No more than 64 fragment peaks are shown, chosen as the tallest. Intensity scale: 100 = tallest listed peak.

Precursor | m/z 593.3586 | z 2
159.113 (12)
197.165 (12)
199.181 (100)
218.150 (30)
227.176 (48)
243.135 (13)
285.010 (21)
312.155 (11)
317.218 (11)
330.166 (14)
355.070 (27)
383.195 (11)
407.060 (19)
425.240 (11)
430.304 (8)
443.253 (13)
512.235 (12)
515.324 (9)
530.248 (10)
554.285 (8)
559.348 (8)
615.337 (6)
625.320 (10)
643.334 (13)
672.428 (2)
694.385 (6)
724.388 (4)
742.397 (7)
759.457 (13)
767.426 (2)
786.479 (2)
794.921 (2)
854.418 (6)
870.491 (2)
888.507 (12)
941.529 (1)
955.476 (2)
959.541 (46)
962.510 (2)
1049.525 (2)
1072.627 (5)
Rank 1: LLAESIELVKA 99%
Mods: none; Molecular formula: C54H96N12O17; Mass error: +0.8 ppm; Cleavages seen: 9 of 10; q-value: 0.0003; Species: Salmo salar; Precursor neutral mass: 1184.703 Da; Order taken from the database: K10-A11
Explained peaks:
159.113 (12) <unassigned>
197.165 (12) <unassigned>
199.181 (100) <a2>
218.150 (30) <y2>
227.176 (48) <b2>
243.135 (13) <int. IE>
285.010 (21) <unassigned>
312.155 (11) <int. ESI-H2O>
317.218 (11) <y3>
330.166 (14) <int. ESI>
355.070 (27) <unassigned>
383.195 (11) <unassigned>
407.060 (19) <unassigned>
425.240 (11) <unassigned>
430.304 (8) <y4>
443.253 (13) <int. SIEL>
512.235 (12) <unassigned>
515.324 (9) <unassigned>
530.248 (10) <unassigned>
554.285 (8) <unassigned>
559.348 (8) <y5>
615.337 (6) <unassigned>
625.320 (10) <unassigned>
643.334 (13) <unassigned>
672.428 (2) <y6>
694.385 (6) <unassigned>
724.388 (4) <unassigned>
742.397 (7) <unassigned>
759.457 (13) <y7>
767.426 (2) <unassigned>
786.479 (2) <unassigned>
794.921 (2) <unassigned>
854.418 (6) <unassigned>
870.491 (2) <y8-H2O>
888.507 (12) <y8>
941.529 (1) <y9-H2O>
955.476 (2) <unassigned>
959.541 (46) <y9>
962.510 (2) <unassigned>
1049.525 (2) <unassigned>
1072.627 (5) <y10>

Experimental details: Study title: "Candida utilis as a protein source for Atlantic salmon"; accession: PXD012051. organism=Salmo salar. Digest: trypsin. Spectra from Q Exactive.